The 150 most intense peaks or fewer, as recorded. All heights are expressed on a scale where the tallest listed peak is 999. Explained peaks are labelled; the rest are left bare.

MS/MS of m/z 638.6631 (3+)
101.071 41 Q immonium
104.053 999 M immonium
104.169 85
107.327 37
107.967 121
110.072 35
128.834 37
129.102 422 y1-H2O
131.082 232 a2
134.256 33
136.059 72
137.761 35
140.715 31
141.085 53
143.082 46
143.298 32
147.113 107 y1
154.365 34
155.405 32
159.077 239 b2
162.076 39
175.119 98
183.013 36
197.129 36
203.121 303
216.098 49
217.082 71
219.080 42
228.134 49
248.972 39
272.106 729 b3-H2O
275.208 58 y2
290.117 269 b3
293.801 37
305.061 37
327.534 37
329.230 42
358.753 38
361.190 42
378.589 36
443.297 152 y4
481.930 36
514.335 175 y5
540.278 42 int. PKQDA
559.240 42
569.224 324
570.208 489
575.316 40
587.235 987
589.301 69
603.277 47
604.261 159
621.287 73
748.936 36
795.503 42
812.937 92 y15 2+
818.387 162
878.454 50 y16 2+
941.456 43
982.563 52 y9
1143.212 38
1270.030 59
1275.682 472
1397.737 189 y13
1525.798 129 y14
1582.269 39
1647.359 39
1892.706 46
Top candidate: ASMVQSQEAPKQDAPAKK
Confidence: confident
Theoretical neutral mass: 1912.9677 Da | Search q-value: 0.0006 | Protein match: Ribosome-binding protein 1 (Rrbp1, Q99PL5) | Location: 813-830 | Species: Mus musculus

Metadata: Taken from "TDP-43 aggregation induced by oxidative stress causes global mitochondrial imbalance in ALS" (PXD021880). Organism: Mus musculus. Proteins were proteolysed with trypsin. Spectrometer: Q Exactive HF. Fragment peaks have been charge-reduced to 1+ wherever their charge could be determined.